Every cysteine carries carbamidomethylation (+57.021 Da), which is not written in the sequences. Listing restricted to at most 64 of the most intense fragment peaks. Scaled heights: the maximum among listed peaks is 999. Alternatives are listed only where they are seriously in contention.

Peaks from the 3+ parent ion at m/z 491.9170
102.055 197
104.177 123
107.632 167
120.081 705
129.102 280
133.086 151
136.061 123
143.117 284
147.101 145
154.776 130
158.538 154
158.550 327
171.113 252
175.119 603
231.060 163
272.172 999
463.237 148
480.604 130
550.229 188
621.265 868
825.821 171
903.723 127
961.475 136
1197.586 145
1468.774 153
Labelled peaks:
175.119: y1 +R
550.229: y4 +EMD
621.265: y5 +A
961.475: y9
171.113: b2 +GI
143.117: a2
102.055: immonium E
Rank 1: GIDQVGLAVAEMDR
Confidence: probable
Modified residues: none | Calculated mass: 1472.7293 Da | Mass error: -0.1 ppm | Matched intensity: 37% | Backbone bonds with an ion: 5 of 13 | Protein: Methyl-accepting chemotaxis protein I (tsr, P02942) | Protein positions: 469-482 | Protein's organism: Escherichia coli | Observed mass: 1472.729 Da

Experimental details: Sample species: Escherichia coli. Experimental condition: strain: chi1488 (minicell-producing); material: minicells (cell poles); extract: anti-GFP pull-down of MS2-GFP-bound RNA, on-bead tryptic digest. The proteins were cleaved with trypsin. These spectra were measured on Q Exactive Plus. These are deconvoluted peaks, so an ion of higher charge, the precursor included, can appear at its 1+ m/z.